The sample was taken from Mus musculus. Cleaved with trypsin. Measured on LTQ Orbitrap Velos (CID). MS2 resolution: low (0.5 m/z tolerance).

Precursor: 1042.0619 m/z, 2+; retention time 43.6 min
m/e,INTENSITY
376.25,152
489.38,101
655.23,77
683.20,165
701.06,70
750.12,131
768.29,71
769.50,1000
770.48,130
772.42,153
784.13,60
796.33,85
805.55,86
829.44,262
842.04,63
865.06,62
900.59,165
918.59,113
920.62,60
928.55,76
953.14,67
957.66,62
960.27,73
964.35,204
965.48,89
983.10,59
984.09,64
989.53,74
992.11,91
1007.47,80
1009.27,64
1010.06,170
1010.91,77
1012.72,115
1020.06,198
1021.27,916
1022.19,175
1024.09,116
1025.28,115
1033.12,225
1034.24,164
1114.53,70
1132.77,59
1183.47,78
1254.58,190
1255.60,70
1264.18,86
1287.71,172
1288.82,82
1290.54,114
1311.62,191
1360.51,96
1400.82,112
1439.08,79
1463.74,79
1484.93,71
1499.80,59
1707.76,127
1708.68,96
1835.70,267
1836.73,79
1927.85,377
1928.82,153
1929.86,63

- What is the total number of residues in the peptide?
  The peptide has 14 residues.

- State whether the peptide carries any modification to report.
  Yes, the peptide bears a TMT 6/10/11-plex tag on the N-terminus, N-ethylmaleimide on C1 and a TMT 6/10/11-plex tag on K14.

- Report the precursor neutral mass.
  Neutral mass: 2082.109 Da; formula: (m/z − 1.00728) × 2.

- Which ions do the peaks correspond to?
  376.25 y(1) | 489.38 y(2) | 772.42 y(4) | 829.44 y(5) | 900.59 y(6) | 1183.47 b(8) | 1254.58 b(9) | 1311.62 b(10) | 1707.76 b(13) | 1007.47 b(6)-H2O | 1033.12 prec-H2O²⁺ | 1255.60 b(9) 13C | 1708.68 b(13) 13C

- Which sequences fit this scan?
  (+229.16)-C(+125.05)TTDHISAAGPWLK(+229.16), probability 99%